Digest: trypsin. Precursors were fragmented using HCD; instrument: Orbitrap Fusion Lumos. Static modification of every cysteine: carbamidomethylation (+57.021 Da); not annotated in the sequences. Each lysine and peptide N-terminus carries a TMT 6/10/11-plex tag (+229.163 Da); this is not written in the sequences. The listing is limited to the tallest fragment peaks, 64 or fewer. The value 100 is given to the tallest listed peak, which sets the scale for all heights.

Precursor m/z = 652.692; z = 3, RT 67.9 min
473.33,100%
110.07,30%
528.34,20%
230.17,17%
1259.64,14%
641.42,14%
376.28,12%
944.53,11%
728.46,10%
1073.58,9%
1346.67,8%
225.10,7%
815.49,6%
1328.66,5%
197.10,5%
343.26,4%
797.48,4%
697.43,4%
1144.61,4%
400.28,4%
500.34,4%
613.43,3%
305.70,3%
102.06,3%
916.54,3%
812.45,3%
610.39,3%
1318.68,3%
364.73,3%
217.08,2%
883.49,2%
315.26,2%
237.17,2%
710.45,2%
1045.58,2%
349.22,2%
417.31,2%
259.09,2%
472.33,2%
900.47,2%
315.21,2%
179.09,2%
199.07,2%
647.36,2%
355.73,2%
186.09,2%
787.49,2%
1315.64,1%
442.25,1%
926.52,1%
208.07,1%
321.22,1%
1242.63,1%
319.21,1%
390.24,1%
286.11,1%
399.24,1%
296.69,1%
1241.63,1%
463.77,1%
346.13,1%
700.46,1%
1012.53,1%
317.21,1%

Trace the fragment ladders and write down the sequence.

The precursor m/z of 652.692 at charge 3+ translates to a neutral mass of 1955.054 Da.

With water plus a proton (19.018) as the starting point, the y ladder from the C-terminus reads:
y1 376.28: +357.26 = K(+229.16)
y2 473.33: +97.05 = P
y3 610.39: +137.06 = H
y4 697.43: +87.04 = S
y5 812.45: +115.02 = D
y6 883.49: +71.04 = A
y7 1012.53: +129.04 = E
y ion 1315.64: +303.11 = a stretch of undetermined residues
From the final y ion to the whole peptide (MH+): 640.42 = a stretch of undetermined residues

The b ladder begins at 1.007 (a proton) and is read from the N-terminus:
b1 343.26: +342.25 = L/I with the terminal +229.16
b2 400.28: +57.02 = G
b3 528.34: +128.06 = Q
b4 641.42: +113.08 = L/I
b5 728.46: +87.04 = S
b6 815.49: +87.03 = S
b7 944.53: +129.04 = E
b8 1073.58: +129.05 = E
b9 1144.61: +71.03 = A
b10 1259.64: +115.03 = D
b11 1346.67: +87.03 = S
From the last b ion to the whole peptide (MH+, less water): 591.38 = a stretch of undetermined residues

The peptide in the match is LGQISSEEADSHPK, at 1955.037 Da by calculation. Note that the steps do not separate L from I.

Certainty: almost certain, 99%
Peak assignments: 376.28 = y1+, 473.33 = y2+, 237.17 = y2++, 610.39 = y3+, 305.70 = y3++, 697.43 = y4+, 349.22 = y4++, 812.45 = y5+, 883.49 = y6+, 442.25 = y6++, 1012.53 = y7+, 1315.64 = y10+, 343.26 = b1+, 400.28 = b2+, 528.34 = b3+, 641.42 = b4+, 728.46 = b5+, 815.49 = b6+, 944.53 = b7+, 1073.58 = b8+, 1144.61 = b9+, 1259.64 = b10+, 1346.67 = b11+, 710.45 = b5-H2O+, 797.48 = b6-H2O+, 926.52 = b7-H2O+, 1241.63 = b10-H2O+, 1328.66 = b11-H2O+, 315.26 = a1+, 500.34 = a3+, 613.43 = a4+, 700.46 = a5+, 787.49 = a6+, 916.54 = a7+, 1045.58 = a8+, 1318.68 = a11+, 186.09 = int. GQ, 197.10 = int. SH-CO, 199.07 = int. SE-H2O, 217.08 = int. SE, 225.10 = int. SH, 259.09 = int. EE, 346.13 = int. SEE, 102.06 = immonium E, 110.07 = immonium H, 230.17 = intact tag, 1242.63 = b10-H2O+ M+1